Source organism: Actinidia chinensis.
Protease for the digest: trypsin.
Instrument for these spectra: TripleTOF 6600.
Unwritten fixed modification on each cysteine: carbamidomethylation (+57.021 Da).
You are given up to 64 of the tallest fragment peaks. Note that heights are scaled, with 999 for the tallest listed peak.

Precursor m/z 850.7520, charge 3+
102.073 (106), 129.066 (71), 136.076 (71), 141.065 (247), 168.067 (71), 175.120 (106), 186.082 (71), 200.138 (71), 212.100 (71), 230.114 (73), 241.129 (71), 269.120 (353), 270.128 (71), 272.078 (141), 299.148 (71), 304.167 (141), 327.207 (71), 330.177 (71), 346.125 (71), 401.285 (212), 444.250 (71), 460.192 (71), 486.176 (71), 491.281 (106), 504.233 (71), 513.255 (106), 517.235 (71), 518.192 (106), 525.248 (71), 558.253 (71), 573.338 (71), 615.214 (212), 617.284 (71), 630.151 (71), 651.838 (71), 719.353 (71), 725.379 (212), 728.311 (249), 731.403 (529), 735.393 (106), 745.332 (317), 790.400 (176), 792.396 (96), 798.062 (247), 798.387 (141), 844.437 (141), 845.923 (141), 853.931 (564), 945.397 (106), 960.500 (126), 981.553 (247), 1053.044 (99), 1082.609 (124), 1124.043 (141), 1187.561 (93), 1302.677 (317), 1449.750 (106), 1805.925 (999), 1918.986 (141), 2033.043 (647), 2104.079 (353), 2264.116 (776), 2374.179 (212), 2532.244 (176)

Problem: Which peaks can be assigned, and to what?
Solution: y1 +R (175.120); y3 +LL (401.285); y5 +GD (573.338); y7 +SA (731.403); y9 +HL (981.553); y9(2+) (491.281); y10 +T (1082.609); y12 +GY (1302.677); y12(2+) (651.838); y13 +F (1449.750); y13(2+) (725.379); y15(2+) +QE (853.931); y16 +V (1805.925); y17 +I (1918.986); y18 +N (2033.043); y19 +A (2104.079); y20 +C (2264.116); y21(3+) +Q (798.062); b7 (745.332); y20-NH3(2+) (1124.043); y21-H2O (2374.179); y21-H2O(2+) (1187.561); b2-H2O (141.065); b3-H2O (269.120); b6-NH3 (615.214); b7-NH3 (728.311); AG internal (129.066); TQ internal (230.114); imm Y (136.076)

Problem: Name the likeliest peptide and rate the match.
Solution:
#1 GTQCANIVQEFGYTHLSAGDLLR | confident